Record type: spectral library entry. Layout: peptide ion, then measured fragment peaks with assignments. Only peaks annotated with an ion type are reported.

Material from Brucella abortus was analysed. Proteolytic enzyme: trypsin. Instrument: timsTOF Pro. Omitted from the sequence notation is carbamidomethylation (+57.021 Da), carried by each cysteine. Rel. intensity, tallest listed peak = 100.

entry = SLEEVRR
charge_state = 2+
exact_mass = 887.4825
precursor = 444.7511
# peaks
(330.160,2) [b3] (413.263,6) [y3-NH3] (430.293,3) [y3] (459.209,3) [b4] (514.263,3) [int. EEVR] (542.304,14) [y4-NH3] (559.335,3) [y4] (671.349,26) [y5-NH3] (688.372,11) [y5] (714.369,4) [b6]
(801.459,15) [y6] (888.494,100) [parent]
END
Estimated confidence: firm

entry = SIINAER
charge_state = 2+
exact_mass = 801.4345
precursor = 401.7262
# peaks
(228.135,7) [int. IN] (299.173,3) [int. INA] (304.164,4) [y2] (358.170,5) [y3-NH3] (375.199,4) [y3] (471.234,2) [y4-H2O] (472.215,19) [y4-NH3] (489.243,50) [y4] (585.301,6) [y5-NH3] (602.328,100) [y5]
(715.414,3) [y6]
END
Estimated confidence: firm